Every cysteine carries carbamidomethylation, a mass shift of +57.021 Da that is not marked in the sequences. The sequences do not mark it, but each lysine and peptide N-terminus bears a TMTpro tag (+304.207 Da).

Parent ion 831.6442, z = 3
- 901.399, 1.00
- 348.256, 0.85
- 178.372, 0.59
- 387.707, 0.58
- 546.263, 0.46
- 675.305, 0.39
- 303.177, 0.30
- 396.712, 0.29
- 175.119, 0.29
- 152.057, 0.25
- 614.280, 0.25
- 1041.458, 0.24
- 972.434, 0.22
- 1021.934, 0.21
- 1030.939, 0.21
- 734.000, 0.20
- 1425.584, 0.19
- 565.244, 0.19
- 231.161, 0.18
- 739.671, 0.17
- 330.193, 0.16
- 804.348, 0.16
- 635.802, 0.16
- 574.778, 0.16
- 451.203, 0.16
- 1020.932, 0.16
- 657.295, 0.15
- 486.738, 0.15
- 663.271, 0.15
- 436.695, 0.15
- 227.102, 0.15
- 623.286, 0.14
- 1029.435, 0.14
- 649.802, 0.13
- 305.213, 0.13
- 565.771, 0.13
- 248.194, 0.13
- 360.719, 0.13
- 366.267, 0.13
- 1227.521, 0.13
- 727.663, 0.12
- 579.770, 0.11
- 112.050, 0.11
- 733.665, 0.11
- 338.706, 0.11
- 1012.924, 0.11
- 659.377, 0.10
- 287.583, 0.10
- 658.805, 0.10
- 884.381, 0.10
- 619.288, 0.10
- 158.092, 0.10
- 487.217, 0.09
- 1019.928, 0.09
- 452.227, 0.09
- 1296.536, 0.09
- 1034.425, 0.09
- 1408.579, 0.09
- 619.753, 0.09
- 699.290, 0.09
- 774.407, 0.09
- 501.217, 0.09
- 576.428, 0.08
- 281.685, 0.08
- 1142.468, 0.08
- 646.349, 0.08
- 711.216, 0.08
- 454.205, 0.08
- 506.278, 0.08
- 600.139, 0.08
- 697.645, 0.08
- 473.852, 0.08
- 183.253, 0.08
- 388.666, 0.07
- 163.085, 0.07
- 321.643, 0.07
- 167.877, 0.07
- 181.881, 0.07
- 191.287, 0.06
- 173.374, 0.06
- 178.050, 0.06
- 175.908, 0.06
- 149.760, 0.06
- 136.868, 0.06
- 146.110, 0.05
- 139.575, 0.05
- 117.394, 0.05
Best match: RES(+79.97)DES(+79.97)GES(+79.97)APEEGGEGAR, probability 0.98
Formula: C82[13C]7H145N26[15N]2O49P3 | Error: +0.2 ppm | Share of listed intensity explained: 38% | Bonds covered: 10 of 18 | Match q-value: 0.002 | Protein: Autophagy-related protein 9A (Atg9a, Q68FE2) | Location: 733-751 | Precursor neutral mass: 2491.911 Da
Peak annotations: 901.399 y9 | 387.707 b4-H3PO4++ | 546.263 y6 | 675.305 y7 | 303.177 y3 | 175.119 y1 | 1041.458 y11-H3PO4 | 972.434 y10 | 231.161 b1++ | 330.193 b3-H3PO4++ | 804.348 y8 | 451.203 y9++ | 657.295 y7-H2O | 436.695 b4++ | 305.213 intact tag | 1227.521 y13-H3PO4 | 659.377 b3-H3PO4 | 884.381 y9-NH3 | 158.092 y1-NH3 | 452.227 b5-H3PO4++ | 774.407 b4-H3PO4 | 501.217 b5++

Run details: The sample analysed here came from Mus musculus. Recorded for this sample: material: pancreas tissue; extract: phosphopeptide enrichment (Fe-NTA). The sample was digested using trypsin. For these measurements the instrument was Orbitrap Fusion Lumos and fragmentation was done by HCD.